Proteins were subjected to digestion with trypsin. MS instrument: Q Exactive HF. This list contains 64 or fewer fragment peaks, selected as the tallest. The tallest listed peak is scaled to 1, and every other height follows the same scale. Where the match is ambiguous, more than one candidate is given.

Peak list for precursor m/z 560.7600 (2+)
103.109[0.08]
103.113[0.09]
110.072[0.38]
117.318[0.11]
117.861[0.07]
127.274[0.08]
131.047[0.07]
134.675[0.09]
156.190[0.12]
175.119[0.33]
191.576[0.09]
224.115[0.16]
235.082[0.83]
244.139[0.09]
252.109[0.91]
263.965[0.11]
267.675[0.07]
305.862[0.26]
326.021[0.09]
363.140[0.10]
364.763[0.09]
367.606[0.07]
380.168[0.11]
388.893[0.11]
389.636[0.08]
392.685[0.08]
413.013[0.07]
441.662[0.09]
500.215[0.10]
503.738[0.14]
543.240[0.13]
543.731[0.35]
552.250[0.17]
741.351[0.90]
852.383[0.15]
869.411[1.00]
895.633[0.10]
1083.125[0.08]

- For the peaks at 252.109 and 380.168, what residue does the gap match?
  Measured gap 128.059 versus residue mass 128.059: a match to glutamine (Q).

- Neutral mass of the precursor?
  1119.505 Da, the result of (m/z minus 1.00728) times 2.

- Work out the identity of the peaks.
  175.119 [y1 +R]; 741.351 [y6]; 869.411 [y7 +Q]; 503.738 [y8^2 +H]; 252.109 [b2 +NH]; 380.168 [b3 +Q]; 852.383 [y7-NH3]; 235.082 [b2-NH3]; 363.140 [b3-NH3]; 224.115 [a2]; 552.250 [parent-NH3^2]; 110.072 [imm. H]

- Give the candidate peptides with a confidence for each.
  NHQSSYQTR, firm

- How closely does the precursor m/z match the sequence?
  m/z (calc) = 560.7601; error = -0.3 ppm.

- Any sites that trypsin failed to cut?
  The peptide contains none.

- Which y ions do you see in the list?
  y1, y6, y7 and y8.

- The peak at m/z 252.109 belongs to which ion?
  The peak at m/z 252.109 is b2: the first 2 residues (NH), charge 1+.